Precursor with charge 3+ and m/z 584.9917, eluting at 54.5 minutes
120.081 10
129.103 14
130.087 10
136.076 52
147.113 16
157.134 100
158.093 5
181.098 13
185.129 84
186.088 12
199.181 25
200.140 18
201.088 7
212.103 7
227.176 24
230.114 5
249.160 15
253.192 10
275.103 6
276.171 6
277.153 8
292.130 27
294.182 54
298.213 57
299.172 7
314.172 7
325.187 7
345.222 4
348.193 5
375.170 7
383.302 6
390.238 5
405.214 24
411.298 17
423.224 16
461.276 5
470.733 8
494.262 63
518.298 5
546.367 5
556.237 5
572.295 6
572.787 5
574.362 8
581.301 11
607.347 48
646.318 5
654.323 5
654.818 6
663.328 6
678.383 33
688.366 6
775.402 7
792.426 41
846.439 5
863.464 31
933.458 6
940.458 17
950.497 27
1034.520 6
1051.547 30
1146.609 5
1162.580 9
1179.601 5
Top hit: ALLLYQTSANALAEFK (99%)
Modified residues: none | Elemental formula: C81H129N19O24 | Monoisotopic mass: 1751.9458 Da | Precursor mass error: +4.3 ppm | Protein match: Protein FAM43A (FAM43A, Q8N2R8) | Location: 185-200 | Observed mass: 1751.953 Da | Stretches of unproven order: A1-L2
Explained peaks: imm(F) at 120.081; y1-H2O+ at 129.103; y1-NH3+ at 130.087; imm(Y) at 136.076; y1+ at 147.113; a2+ at 157.134; int AN-CO at 158.093; b2+ at 185.129; int AN at 186.088; int LL-CO at 199.181; int AE at 201.088; int QT-H2O at 212.103; int LL at 227.176; int QT at 230.114; y2-H2O+ at 276.171; y2-NH3+ at 277.153; int YQ at 292.130; y2+ at 294.182; b3+ at 298.213; int NAL at 299.172; int LAE at 314.172; a4+ at 383.302; int LLY at 390.238; y3-H2O+ at 405.214; b4+ at 411.298; y3+ at 423.224; y4+ at 494.262; int LLYQ at 518.298; a5+ at 546.367; b5+ at 574.362; y11-H2O++ at 581.301; y5+ at 607.347; y12-NH3++ at 663.328; y6+ at 678.383; y7-NH3+ at 775.402; y7+ at 792.426; y8-NH3+ at 846.439; y8+ at 863.464; y9+ at 950.497; y10-NH3+ at 1034.520; y10+ at 1051.547; b11+ at 1146.609; y11-NH3+ at 1162.580; y11+ at 1179.601

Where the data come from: This sample is of Homo sapiens origin. Dissociation method: HCD.